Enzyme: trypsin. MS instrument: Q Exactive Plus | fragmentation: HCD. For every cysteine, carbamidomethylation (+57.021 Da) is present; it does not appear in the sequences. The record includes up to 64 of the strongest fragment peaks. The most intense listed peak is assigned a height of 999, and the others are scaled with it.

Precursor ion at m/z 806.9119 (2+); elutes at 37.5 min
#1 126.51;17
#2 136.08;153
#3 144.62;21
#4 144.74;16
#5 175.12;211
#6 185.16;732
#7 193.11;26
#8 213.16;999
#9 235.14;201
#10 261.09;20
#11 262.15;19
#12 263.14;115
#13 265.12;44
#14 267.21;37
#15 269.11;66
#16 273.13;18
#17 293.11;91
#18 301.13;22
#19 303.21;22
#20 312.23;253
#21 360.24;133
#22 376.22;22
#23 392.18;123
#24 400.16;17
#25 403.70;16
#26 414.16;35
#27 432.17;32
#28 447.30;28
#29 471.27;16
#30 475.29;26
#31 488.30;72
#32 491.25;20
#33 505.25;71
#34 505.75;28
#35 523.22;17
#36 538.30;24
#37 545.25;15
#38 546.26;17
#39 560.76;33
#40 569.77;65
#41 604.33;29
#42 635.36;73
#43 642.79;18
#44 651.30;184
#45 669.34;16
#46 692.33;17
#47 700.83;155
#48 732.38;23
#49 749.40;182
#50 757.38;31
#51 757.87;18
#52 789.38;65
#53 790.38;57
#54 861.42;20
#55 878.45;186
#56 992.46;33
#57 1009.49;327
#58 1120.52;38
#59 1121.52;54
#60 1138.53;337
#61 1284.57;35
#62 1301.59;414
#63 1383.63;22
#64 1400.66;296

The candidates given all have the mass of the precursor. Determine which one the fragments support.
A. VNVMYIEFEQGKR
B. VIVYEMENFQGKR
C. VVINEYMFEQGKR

Which one? B, VIVYEMENFQGKR. How many b and y ions match? 5 for A, 19 for B and 8 for C.

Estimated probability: 99%
Peaks accounted for:
175.12	y1+
303.21	y2+
360.24	y3+
488.30	y4+
635.36	y5+
749.40	y6+
878.45	y7+
1009.49	y8+
1138.53	y9+
569.77	y9++
1301.59	y10+
651.30	y10++
1400.66	y11+
700.83	y11++
757.38	y12++
213.16	b2+
312.23	b3+
475.29	b4+
604.33	b5+
471.27	y4-NH3+
732.38	y6-NH3+
861.42	y7-NH3+
992.46	y8-NH3+
1120.52	y9-H2O+
560.76	y9-H2O++
1284.57	y10-NH3+
642.79	y10-NH3++
1383.63	y11-NH3+
692.33	y11-NH3++
185.16	a2+
447.30	a4+
235.14	internal VY-CO
261.09	internal EM
263.14	internal VY
265.12	internal YE-CO
293.11	internal YE
376.22	internal IVY
392.18	internal VYE
523.22	internal VYEM
136.08	immonium Y